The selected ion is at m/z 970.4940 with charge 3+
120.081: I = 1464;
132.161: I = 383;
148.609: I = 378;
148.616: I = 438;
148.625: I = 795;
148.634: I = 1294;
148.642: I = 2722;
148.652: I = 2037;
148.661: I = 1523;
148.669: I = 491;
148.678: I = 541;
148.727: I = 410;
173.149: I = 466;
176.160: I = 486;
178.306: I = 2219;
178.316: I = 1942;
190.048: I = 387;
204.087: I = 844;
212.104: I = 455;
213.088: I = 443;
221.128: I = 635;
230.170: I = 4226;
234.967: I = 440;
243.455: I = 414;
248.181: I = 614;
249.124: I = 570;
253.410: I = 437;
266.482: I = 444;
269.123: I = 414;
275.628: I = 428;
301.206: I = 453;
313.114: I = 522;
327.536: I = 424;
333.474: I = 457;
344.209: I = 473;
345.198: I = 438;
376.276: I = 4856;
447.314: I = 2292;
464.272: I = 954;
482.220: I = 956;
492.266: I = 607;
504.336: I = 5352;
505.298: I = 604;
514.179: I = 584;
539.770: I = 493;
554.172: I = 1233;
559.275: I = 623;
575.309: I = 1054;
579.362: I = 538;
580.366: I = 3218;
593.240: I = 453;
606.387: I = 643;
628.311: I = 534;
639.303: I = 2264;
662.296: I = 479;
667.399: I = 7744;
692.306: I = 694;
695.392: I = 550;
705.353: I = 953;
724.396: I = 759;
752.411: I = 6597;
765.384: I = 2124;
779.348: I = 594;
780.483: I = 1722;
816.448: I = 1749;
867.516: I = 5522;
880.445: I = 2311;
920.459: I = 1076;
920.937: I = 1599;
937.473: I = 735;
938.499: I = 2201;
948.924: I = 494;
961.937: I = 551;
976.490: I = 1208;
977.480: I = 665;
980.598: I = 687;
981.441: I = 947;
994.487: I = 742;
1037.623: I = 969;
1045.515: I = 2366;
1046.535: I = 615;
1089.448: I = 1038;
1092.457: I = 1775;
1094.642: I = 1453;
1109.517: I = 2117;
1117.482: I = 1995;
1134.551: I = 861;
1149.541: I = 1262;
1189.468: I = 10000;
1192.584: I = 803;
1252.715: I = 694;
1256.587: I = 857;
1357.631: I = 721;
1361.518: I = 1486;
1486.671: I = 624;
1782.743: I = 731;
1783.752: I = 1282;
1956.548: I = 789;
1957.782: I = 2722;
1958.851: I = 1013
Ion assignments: 376.276 = y1 +K(+229.16); 447.314 = y2 +A; 504.336 = y3 +G; 667.399 = y4 +Y; 780.483 = y5 +I; 867.516 = y6 +S; 980.598 = y7 +I; 1037.623 = y8 +G; 1094.642 = y9 +G; 1252.715 = y11 +GT; 345.198 = b1 +(+229.16)-D; 492.266 = b2 +F; 639.303 = b3 +M(+15.99); 880.445 = b5 +IQ; 937.473 = b6 +G; 994.487 = b7 +G; 1109.517 = b8 +D; 1256.587 = b9 +F; 1357.631 = b10 +T; 1486.671 = b11 +E; 816.448 = b5-CH4SO; 1045.515 = b8-CH4SO; 1192.584 = b9-CH4SO; 464.272 = a2; 120.081 = imm(F); 230.170 = tag ion
Candidate: (+229.16)-DFM(+15.99)IQGGDFTEGNGTGGISIYGAK(+229.16)
Est. probability: 90%
Elemental formula: C122[13C]8H199N29[15N]2O42S; Monoisotopic mass: 2908.4319 Da; Mass error: +9.7 ppm; Share of listed intensity explained: 40%; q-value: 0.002; Precursor neutral mass: 2908.460 Da

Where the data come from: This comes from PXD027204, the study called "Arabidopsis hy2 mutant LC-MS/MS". Source species: Arabidopsis thaliana. Recorded for this sample: strain: Col-4; material: seedlings; genotype: wild type; medium: half-strength Murashige and Skoog, 1% sucrose, agar; fraction: 5. The protein sample was treated with trypsin for digestion. Peptides were fragmented with HCD and the spectra were recorded on Orbitrap Fusion Lumos.